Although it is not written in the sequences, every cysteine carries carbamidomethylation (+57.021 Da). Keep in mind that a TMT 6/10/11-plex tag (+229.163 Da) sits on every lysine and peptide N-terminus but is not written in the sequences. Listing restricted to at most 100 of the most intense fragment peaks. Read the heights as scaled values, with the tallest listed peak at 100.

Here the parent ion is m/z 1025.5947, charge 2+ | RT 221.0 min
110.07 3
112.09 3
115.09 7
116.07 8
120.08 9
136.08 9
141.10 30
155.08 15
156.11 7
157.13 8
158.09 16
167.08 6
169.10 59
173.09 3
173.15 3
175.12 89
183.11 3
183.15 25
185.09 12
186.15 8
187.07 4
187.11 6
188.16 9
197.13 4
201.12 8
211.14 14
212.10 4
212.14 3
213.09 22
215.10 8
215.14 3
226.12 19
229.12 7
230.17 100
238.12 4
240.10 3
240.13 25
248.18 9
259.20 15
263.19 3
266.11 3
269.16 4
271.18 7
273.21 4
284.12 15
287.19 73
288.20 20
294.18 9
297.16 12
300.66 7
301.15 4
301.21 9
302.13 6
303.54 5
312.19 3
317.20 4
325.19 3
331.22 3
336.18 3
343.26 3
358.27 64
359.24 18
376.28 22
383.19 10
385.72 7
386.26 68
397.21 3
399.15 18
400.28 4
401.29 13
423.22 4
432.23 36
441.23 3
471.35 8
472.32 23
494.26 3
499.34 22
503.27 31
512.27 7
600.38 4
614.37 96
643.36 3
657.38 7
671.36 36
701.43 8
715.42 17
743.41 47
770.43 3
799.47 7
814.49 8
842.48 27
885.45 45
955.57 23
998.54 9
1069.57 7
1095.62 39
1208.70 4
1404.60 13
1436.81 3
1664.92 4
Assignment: GVIDEVLPGAAPLTEALR (prob. 99%)
Intensity explained: 67%; Neutral mass: 2049.175 Da; Order not fixed by the main ion series: P8-A11, P12-E15
Peak annotations: 230.17 tag ion; 614.37 b(4); 175.12 y(1); 287.19 b(1); 386.26 b(2); 358.27 a(2); 169.10 int. AP; 743.41 b(5); 1095.62 y(11); 141.10 int. AP-CO; 842.48 b(6); 240.13 int. AAP; 183.15 int. LP-CO; 955.57 b(7); 499.34 b(3); 288.20 y(2); 226.12 int. PGA; 359.24 y(3); 715.42 a(5); 158.09 y(1)-NH3; 259.20 a(1); 284.12 int. TEA-H2O; 155.08 int. PG; 211.14 int. LP; 297.16 int. PGAA; 294.18 int. PLT-H2O; 201.12 int. ID-CO; 471.35 a(3); 814.49 a(6); 271.18 y(2)-NH3; 229.12 int. ID; 512.27 int. PLTEA; 799.47 y(7); 302.13 int. TEA; 197.13 int. LT-H2O; 1208.70 y(12); 1664.92 y(16); 112.09 imm(R-NH3); 312.19 int. PLT; 215.14 int. LT; 1436.81 y(14); 441.23 int. PLTE

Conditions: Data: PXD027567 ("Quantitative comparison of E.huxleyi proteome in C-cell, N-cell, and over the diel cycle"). Origin (species): Emiliania huxleyi. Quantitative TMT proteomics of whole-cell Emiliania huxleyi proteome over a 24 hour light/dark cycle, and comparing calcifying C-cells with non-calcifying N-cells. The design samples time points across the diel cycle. Digestion: trypsin. Setup: Q Exactive HF, HCD.